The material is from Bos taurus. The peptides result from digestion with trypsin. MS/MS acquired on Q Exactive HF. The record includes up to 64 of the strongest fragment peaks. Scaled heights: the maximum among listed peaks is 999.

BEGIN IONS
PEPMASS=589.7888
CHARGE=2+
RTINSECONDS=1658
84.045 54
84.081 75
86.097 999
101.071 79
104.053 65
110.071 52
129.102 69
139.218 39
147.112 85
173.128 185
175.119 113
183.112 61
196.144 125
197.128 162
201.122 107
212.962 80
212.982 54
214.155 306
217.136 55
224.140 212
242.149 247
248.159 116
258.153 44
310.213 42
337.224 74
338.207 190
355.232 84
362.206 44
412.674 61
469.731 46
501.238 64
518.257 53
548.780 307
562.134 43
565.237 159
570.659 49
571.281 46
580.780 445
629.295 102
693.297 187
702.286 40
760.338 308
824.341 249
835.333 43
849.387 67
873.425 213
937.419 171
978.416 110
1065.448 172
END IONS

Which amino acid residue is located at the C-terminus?
Arginine, R.

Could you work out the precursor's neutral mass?
The calculation (m/z − 1.00728) × 2 returns 1177.563 Da.

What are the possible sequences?
QLIMQNEM[+15.9949]R
Est. probability: 98%

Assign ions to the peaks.
imm. E-H2O 84.045
imm. L/I 86.097
a1 101.071
imm. M 104.053
y1 175.119
a2 214.155
b2-H2O 224.140
b2 242.149
b3-H2O 337.224
b3-NH3 338.207
b3 355.232
y6++ 412.674
y4-CH4SO 501.238
y4 565.237
prec-H2O++ 580.780
y5-CH4SO 629.295
y5 693.297
y6-CH4SO 760.338
y6 824.341
y7-CH4SO 873.425
y7 937.419